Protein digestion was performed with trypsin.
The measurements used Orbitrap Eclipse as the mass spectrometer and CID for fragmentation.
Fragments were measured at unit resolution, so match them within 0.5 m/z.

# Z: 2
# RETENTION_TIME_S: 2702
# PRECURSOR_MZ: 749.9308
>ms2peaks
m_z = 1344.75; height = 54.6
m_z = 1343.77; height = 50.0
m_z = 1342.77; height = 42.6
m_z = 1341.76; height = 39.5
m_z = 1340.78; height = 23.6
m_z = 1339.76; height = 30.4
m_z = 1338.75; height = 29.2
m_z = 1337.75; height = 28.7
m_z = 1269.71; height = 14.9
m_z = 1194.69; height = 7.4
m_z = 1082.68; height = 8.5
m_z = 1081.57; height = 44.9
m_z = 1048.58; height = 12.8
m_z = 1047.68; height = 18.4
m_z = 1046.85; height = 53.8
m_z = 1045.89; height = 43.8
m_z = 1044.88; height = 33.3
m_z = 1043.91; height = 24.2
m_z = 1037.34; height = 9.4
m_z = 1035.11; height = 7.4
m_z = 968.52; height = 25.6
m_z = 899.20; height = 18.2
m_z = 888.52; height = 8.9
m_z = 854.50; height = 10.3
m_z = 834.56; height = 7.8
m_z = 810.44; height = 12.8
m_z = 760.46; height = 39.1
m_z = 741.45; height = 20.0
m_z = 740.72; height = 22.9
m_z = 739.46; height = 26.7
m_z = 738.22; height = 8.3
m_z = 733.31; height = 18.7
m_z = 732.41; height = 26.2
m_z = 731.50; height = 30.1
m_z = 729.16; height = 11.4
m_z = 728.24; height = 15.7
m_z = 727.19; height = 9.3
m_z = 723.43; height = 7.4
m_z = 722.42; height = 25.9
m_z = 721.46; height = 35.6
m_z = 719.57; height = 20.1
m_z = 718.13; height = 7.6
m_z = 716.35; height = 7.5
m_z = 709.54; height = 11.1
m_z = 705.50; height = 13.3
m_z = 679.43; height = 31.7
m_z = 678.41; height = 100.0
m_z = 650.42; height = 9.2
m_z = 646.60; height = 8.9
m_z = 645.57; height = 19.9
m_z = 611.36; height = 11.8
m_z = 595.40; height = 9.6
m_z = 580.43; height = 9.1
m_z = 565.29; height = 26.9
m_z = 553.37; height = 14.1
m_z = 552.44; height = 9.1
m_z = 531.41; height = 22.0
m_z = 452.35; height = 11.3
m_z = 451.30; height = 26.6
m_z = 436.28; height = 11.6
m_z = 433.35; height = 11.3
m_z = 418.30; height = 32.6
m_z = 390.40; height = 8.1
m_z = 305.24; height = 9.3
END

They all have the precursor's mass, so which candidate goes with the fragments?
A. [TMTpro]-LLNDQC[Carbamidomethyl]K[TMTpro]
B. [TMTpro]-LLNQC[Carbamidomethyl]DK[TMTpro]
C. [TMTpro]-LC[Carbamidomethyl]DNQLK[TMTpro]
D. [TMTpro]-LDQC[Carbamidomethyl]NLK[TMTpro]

A: [TMTpro]-LLNDQC[Carbamidomethyl]K[TMTpro]. Per candidate, the matched b and y ions number 12 for A, 8 for B, 4 for C and 5 for D.

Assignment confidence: confident
Explained peaks: 451.30 = y1, 611.36 = y2, 739.46 = y3, 854.50 = y4, 968.52 = y5, 1081.57 = y6, 418.30 = b1, 531.41 = b2, 645.57 = b3, 760.46 = b4, 888.52 = b5, 433.35 = y1-H2O, 721.46 = y3-H2O, 390.40 = a1, 646.60 = b3 13C, 1082.68 = y6 13C